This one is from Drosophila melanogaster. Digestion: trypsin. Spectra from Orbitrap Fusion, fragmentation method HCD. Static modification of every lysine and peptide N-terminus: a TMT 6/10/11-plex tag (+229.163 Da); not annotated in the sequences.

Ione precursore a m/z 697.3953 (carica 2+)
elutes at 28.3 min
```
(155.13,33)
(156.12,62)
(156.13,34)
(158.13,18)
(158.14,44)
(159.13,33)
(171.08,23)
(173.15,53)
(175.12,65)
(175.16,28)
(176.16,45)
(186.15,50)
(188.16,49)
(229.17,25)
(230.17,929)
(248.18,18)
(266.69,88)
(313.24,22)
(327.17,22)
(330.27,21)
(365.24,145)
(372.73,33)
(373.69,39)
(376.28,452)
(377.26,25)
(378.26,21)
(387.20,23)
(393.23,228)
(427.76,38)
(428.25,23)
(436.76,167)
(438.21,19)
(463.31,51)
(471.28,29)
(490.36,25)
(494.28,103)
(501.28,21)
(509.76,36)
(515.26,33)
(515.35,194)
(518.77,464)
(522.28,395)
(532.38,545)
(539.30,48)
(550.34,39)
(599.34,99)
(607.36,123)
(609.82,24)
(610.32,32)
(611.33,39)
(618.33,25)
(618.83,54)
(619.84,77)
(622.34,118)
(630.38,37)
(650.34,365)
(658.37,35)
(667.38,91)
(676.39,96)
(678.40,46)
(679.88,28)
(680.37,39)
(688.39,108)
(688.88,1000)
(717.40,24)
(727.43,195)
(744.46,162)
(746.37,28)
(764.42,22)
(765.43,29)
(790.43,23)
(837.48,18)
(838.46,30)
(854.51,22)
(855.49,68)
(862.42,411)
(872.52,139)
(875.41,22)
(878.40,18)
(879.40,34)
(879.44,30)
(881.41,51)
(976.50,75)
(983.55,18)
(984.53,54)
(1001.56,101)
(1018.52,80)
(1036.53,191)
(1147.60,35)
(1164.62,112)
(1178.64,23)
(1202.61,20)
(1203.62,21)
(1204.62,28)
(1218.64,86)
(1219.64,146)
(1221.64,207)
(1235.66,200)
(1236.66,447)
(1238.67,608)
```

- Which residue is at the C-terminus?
  The residue is lysine (K).

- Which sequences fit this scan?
  #1 YEQPDRK, probability 98%

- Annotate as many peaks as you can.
  688.88 prec-NH3++; 230.17 cleaved tag; 532.38 y2; 376.28 y1; 862.42 b5; 522.28 b2; 650.34 b3; 393.23 b1; 727.43 y4-NH3; 515.35 y2-NH3; 436.76 y5++; 744.46 y4; 365.24 a1; 872.52 y5; 622.34 a3; 688.39 prec-H2O++; 494.28 a2; 1001.56 y6; 1018.52 b6; 855.49 y5-NH3; 984.53 y6-NH3; 427.76 y5-H2O++; 630.38 y3-NH3; 509.76 b6++; 372.73 y4++; 428.25 y5-NH3++; 854.51 y5-H2O; 501.28 y6++; 983.55 y6-H2O

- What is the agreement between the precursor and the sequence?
  The deviation from the calculated m/z of 697.3956 is -0.5 ppm.

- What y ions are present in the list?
  y1, y2, y4, y5 and y6.

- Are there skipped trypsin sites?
  1 left uncut: after R6.

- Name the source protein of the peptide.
  Uncharacterized protein, isoform L (Dmel\CG1674, H9XVM9), residues 809 to 815 (other genes whose proteins hold it: 2).